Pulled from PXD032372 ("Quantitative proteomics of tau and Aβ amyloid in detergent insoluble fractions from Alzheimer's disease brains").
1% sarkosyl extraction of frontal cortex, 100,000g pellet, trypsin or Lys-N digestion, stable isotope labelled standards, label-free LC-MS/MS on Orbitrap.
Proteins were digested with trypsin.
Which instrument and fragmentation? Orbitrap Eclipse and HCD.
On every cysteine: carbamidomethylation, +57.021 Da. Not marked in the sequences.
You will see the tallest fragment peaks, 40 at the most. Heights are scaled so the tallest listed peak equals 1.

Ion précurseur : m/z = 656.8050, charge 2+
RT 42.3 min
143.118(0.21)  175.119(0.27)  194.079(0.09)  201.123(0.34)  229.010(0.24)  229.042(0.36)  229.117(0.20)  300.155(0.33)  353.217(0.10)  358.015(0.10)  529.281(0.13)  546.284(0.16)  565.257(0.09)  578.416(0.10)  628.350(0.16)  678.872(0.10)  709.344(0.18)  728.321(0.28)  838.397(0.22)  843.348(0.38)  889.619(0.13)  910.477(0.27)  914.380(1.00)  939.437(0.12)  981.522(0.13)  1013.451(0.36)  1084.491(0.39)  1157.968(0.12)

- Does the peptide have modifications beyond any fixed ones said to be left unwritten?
  No modification to report.

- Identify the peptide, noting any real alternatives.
  EVAVADYTSSDR
Estimated confidence: very strong, 99%

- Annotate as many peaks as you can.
  175.119 y1
201.123 a2
229.117 b2
300.155 b3
565.257 y5
728.321 y6
843.348 y7
914.380 y8
1013.451 y9
1084.491 y10

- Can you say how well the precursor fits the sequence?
  m/z calculated: 656.8044. Resulting error: +0.9 ppm.